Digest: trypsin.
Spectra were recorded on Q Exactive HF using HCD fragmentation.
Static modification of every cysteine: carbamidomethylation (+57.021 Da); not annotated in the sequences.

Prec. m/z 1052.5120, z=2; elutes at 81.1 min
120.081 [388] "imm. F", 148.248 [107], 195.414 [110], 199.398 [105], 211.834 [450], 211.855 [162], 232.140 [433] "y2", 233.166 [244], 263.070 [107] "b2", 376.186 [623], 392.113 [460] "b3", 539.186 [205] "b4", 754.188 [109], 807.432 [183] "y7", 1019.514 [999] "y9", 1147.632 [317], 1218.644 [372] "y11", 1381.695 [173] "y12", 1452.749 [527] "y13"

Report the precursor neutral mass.
2103.009 Da, from (m/z − 1.00728) × 2.

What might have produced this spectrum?
DM(+15.99)EFIAYAKPDFVTIDGR
Assignment confidence: good

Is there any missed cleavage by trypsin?
None.